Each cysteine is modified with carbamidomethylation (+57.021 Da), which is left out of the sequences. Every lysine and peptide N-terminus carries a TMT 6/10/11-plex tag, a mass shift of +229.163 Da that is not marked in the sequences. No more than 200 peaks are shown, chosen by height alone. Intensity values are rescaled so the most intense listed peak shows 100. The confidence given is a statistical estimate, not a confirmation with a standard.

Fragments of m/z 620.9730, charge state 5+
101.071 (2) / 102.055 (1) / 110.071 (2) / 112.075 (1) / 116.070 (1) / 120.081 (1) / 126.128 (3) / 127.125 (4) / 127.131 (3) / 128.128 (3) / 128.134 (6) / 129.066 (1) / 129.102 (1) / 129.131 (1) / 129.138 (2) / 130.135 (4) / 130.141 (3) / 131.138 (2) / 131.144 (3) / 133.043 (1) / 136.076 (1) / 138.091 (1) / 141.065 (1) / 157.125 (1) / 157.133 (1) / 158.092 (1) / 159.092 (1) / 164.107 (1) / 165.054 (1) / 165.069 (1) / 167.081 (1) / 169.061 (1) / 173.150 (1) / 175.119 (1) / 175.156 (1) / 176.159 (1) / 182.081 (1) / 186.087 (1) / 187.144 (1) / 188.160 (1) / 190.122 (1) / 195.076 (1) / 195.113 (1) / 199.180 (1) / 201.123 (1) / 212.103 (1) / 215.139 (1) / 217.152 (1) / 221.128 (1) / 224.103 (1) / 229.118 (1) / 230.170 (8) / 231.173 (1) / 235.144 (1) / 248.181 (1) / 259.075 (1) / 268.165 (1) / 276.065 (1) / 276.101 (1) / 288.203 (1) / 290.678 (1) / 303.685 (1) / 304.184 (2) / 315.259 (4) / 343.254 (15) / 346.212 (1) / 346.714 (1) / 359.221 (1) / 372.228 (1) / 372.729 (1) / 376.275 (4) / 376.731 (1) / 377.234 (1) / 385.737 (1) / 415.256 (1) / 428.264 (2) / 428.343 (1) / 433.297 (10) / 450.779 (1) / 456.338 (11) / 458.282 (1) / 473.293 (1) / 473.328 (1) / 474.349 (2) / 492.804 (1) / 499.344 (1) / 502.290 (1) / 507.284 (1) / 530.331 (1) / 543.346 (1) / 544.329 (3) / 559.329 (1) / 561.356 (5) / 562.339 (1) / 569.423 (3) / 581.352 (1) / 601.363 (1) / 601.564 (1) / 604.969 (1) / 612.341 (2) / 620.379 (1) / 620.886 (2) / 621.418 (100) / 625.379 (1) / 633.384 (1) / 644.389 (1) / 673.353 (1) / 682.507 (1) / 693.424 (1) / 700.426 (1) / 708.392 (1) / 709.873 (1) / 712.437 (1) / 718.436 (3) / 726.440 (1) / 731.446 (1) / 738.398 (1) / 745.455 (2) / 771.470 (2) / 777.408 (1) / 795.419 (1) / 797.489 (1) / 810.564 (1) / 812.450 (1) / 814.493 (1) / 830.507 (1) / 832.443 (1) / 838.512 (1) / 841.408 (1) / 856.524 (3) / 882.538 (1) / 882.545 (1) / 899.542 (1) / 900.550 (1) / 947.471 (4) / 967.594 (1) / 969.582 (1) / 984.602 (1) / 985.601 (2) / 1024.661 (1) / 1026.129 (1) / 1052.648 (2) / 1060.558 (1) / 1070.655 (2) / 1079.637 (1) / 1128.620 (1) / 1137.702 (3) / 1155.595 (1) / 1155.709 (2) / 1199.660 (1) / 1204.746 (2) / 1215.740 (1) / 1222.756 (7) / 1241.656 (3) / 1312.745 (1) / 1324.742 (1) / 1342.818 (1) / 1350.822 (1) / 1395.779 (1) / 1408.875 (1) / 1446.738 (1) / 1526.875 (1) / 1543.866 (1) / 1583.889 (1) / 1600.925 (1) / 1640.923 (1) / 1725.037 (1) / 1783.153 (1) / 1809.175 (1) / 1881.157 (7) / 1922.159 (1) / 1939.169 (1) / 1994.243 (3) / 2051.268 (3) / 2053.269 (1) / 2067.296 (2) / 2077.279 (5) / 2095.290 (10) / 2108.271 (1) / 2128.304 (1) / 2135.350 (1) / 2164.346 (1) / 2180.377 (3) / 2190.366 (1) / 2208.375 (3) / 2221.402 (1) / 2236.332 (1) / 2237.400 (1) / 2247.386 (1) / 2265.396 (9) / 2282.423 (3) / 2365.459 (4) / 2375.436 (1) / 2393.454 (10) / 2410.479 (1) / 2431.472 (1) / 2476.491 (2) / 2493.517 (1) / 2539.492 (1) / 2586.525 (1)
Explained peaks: 376.275 y1 +K, 433.297 y2 +G, 217.152 y2++, 561.356 y3 +Q, 708.392 y4 +M(ox), 343.254 b1 +L, 456.338 b2 +L, 569.423 b3 +L, 682.507 b4 +L, 810.564 b6 +AG, 1024.661 b8 +VD, 1408.875 b11 +RLD, 1881.157 b13 +KD, 1994.243 b14 +L, 2095.290 b15 +T, 2208.375 b16 +I, 2265.396 b17 +G, 2393.454 b18 +Q, 543.346 y3-H2O, 544.329 y3-NH3, 644.389 y4-CH4SO, 2077.279 b15-H2O, 2190.366 b16-H2O, 2247.386 b17-H2O, 2375.436 b18-H2O, 2476.491 b19-CH4SO, 315.259 a1, 428.343 a2, 2067.296 a15, 2180.377 a16, 2237.400 a17, 2365.459 a18, 129.066 AG internal, 158.092 GQ-CO internal, 186.087 GQ internal, 187.144 LT-CO internal, 201.123 LD-CO internal, 215.139 LT internal, 229.118 LD internal, 276.101 QM(ox) internal, 473.293 DK internal, 101.071 Q immonium, 230.170 cleaved tag, 126.128 reporter, 127.125 reporter, 127.131 reporter, 128.128 reporter, 128.134 reporter, 129.131 reporter, 129.138 reporter, 130.135 reporter, 130.141 reporter, 131.138 reporter, 131.144 reporter, 231.173 cleaved tag iso1
Top hit: LLLLAGVDRLDKDLTIGQM(ox)QGK 0.99
Precursor mass error: -0.4 ppm; Matched intensity: 44%; Protein: Protein phosphatase methylesterase 1 (PPME1, Q9Y570); Precursor neutral mass: 3099.829 Da

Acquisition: Derived from Homo sapiens. The sample: material: esophageal biopsy; multiplexed: Barrett's esophagus, paired adjacent normal and non-Barrett's control biopsies. Enzyme: trypsin. Mass spectrometer: Q Exactive HF-X. Multiply charged fragments may be listed at their singly charged m/z, since the data were charge-deconvoluted.